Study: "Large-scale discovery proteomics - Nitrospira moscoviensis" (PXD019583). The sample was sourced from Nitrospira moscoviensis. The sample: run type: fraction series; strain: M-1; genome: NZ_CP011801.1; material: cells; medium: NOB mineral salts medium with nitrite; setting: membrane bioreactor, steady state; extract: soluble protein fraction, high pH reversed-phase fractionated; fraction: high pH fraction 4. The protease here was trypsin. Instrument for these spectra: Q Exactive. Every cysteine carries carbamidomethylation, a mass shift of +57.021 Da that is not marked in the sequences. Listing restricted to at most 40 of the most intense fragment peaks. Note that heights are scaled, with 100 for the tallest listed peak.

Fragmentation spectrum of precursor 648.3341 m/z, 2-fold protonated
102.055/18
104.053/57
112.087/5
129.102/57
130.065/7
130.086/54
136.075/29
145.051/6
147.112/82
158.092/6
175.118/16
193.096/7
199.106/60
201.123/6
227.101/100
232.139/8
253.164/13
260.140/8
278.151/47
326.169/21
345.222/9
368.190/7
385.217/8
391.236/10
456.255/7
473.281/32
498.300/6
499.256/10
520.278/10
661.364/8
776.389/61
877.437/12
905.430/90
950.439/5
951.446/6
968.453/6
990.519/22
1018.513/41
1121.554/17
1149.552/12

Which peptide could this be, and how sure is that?
IRDIYDELMK
Chance of being right: 0.99

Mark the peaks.
147.112: y(1)+
278.151: y(2)+
391.236: y(3)+
520.278: y(4)+
385.217: b(3)+
498.300: b(4)+
661.364: b(5)+
776.389: b(6)+
905.430: b(7)+
1018.513: b(8)+
1149.552: b(9)+
129.102: y(1)-H2O+
130.086: y(1)-NH3+
260.140: y(2)-H2O+
253.164: b(2)-NH3+
368.190: b(3)-NH3+
877.437: a(7)+
990.519: a(8)+
1121.554: a(9)+
102.055: Imm-E
104.053: Imm-M
112.087: Imm-R-NH3
136.075: Imm-Y

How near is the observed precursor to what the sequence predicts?
The deviation from the calculated m/z of 648.3368 is -4.2 ppm.

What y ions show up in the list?
y1, y2, y3 and y4.

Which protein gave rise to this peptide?
Proteasome subunit beta (prcB, A0A0K2GG69), residues 259 to 268.

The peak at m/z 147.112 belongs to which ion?
That's y(1)+ at m/z 147.112, in other words the last residue (K), charge 1+.